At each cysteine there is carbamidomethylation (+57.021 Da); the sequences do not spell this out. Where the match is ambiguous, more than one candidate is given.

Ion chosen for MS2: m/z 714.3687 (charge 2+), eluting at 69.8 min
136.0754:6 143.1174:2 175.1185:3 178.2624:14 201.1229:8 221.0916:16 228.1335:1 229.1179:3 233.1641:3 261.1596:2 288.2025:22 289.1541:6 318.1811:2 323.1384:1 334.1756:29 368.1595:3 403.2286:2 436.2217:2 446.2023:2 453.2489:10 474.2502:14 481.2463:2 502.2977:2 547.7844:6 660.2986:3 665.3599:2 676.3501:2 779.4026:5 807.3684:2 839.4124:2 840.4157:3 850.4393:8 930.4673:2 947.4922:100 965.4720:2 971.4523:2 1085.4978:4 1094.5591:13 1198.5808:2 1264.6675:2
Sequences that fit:
* YGLFPANYVDLR | 99%
Modified residues: none
Chemical formula: C68H98N16O18
Calculated monoisotopic mass: 1426.7245 Da
Share of listed intensity explained: 85%
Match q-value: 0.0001
Protein match: Src substrate cortactin (CTTN, A0A8I5R0Y8)
Neutral mass: 1426.723 Da
Fragment assignments:
136.0754 immonium Y
175.1185 y1
201.1229 int. DL-CO
221.0916 b2
229.1179 int. DL
233.1641 int. LF-CO
261.1596 int. LF
288.2025 y2
318.1811 int. GLF
334.1756 b3
403.2286 y3
446.2023 int. PANY
453.2489 a4
474.2502 y8 2+
481.2463 b4
502.2977 y4
547.7844 y9 2+
660.2986 int. PANYVD
665.3599 y5
779.4026 y6
850.4393 y7
930.4673 y8-NH3
947.4922 y8
1094.5591 y9
1264.6675 y11

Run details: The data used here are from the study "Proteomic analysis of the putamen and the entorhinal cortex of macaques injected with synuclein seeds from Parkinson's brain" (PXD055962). Baboons were injected in the striatum with small or large alpha-synuclein proteopathic seeds purified from Parkinson's disease brains to study prion-like spreading in primates. Proteomics of the putamen (local) and entorhinal cortex (distant) was performed to assess temporal and spatial responses to seed injection. Experimental condition: organism: Papio (baboon). Protease for the digest: trypsin. The spectra come from Orbitrap Fusion Lumos, and fragmentation was by HCD.